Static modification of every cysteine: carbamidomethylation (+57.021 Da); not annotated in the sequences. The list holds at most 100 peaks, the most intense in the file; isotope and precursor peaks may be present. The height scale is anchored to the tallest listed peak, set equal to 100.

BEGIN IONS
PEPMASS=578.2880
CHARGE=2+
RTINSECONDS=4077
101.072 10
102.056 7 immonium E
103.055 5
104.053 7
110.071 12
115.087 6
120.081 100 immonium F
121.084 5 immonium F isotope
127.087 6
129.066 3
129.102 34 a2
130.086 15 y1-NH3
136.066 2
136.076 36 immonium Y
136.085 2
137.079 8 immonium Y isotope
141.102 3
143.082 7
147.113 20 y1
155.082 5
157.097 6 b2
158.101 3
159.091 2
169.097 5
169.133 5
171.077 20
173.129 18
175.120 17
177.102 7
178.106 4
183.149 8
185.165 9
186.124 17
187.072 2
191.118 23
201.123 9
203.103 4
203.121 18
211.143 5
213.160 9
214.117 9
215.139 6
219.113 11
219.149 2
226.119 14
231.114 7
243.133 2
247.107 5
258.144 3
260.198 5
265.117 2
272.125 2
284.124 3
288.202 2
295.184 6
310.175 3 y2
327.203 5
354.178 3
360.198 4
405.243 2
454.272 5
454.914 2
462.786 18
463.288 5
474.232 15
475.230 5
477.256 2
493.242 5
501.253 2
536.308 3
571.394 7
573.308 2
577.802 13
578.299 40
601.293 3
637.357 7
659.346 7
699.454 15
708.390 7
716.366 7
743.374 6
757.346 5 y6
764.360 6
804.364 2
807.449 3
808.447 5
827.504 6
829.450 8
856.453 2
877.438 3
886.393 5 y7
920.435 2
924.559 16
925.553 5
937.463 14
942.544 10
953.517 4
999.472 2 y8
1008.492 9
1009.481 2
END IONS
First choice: GVLENEFGYK (confidence 98%)
Elemental formula: C53H78N12O17
Calculated monoisotopic mass: 1154.5608 Da
Error: +0.6 ppm
Protein: Interleukin-1 receptor accessory protein (IL1RAP, Q9NPH3)

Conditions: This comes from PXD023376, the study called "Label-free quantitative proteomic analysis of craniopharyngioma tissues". Derived from Homo sapiens. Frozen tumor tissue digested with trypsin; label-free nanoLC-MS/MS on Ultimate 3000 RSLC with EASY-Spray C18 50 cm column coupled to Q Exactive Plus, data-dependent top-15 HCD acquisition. Conditions of this sample: material: tumor tissue; clinical group: papillary craniopharyngioma. Protease: trypsin. For these measurements the instrument was Q Exactive Plus and fragmentation was done by HCD.